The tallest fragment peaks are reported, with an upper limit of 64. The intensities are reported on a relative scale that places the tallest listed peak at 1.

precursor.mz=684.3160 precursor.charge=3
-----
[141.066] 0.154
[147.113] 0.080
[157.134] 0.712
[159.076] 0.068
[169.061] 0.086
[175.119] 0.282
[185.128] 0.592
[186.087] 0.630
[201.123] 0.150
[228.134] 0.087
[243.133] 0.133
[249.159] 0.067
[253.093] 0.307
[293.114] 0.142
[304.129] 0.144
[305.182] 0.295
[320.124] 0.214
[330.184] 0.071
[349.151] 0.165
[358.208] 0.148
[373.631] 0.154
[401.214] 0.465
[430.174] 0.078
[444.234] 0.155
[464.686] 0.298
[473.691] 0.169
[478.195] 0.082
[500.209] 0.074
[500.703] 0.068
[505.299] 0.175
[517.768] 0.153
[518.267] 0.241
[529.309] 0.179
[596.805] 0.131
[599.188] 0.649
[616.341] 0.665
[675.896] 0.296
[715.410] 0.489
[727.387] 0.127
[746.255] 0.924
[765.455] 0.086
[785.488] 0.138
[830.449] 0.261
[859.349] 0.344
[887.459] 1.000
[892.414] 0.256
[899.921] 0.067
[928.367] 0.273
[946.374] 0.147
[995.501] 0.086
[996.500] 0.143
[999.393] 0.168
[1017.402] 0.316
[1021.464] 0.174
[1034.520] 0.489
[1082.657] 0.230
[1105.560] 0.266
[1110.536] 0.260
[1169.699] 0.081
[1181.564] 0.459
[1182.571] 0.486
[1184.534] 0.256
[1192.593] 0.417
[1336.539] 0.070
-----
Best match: HDDC(+57.02)AFLSAFGDVSKPER - 0.99
Modifications: carbamidomethylation on C4 | Monoisotopic mass: 2049.9214 Da | Precursor mass error: +2.3 ppm | Explained intensity: 59%
Assignments: int. SA-H2O (141.07), int. SA (159.08), y1 (175.12), int. LS (201.12), b2 (253.09), int. FGD (320.12), y6²⁺ (358.21), b6²⁺ (373.63), y3 (401.21), b7²⁺ (430.17), y8²⁺ (444.23), b8-H2O²⁺ (464.69), b8²⁺ (473.69), b9-H2O²⁺ (500.21), y9²⁺ (517.77), y4 (529.31), y11²⁺ (596.81), b5 (599.19), y5 (616.34), y6 (715.41), b6 (746.26), y7 (830.45), b7 (859.35), y8 (887.46), y16²⁺ (899.92), b8-H2O (928.37), b8 (946.37), b9-H2O (999.39), b9 (1017.40), y9 (1034.52), y10 (1105.56), y11 (1192.59), b12 (1336.54)

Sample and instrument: Organism of origin: Homo sapiens. The sample: material: peripheral blood mononuclear cell nuclear extract; treatment: none (nuclear proteome); extract: nuclear extract, FASP digest; method: label-free, SAX fractionation; fraction: SAX pH 4. Fragmentation method: HCD.